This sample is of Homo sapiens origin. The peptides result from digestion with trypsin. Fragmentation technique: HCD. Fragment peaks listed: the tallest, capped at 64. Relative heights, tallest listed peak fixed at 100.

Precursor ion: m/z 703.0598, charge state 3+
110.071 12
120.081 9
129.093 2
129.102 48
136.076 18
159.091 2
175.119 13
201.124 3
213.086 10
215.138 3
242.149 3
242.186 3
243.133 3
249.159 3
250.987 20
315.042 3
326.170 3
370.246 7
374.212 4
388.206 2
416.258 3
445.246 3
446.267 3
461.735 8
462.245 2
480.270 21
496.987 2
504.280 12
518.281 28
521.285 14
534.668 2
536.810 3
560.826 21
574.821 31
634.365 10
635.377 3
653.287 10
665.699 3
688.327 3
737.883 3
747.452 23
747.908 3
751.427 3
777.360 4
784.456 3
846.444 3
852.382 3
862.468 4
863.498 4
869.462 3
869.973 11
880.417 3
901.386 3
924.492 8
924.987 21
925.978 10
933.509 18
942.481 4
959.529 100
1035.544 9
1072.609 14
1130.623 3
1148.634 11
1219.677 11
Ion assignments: 175.119 is y1, 374.212 is y3, 521.285 is y4, 634.365 is y5, 747.452 is y6, 862.468 is y7, 959.529 is y8, 480.270 is y8(2+), 1072.609 is y9, 536.810 is y9(2+), 1219.677 is y10, 869.462 is y14(2+), 933.509 is y15(2+), 242.186 is b2, 370.246 is b3, 751.427 is b6, 1035.544 is b8, 518.281 is b8(2+), 1148.634 is b9, 574.821 is b9(2+), 924.492 is y15-H2O(2+), 924.987 is y15-NH3(2+), 1130.623 is b9-H2O, 213.086 is internal-PD, 242.149 is internal-QI, 326.170 is internal-IPD, 110.071 is imm. H, 120.081 is imm. F
Peptide: IKQIMHHFIPDLLFAQR, 0.99
PTMs: none
Elemental formula: C99H155N27O22S
Calculated monoisotopic mass: 2106.1561 Da
Error: +0.7 ppm
Explained intensity: 63%
Bonds covered: 12 of 16
From protein: Paired amphipathic helix protein Sin3a (SIN3A, Q96ST3)
Precursor neutral mass: 2106.158 Da
Stretches of unproven order: I1-K2, I4-H6, A15-Q16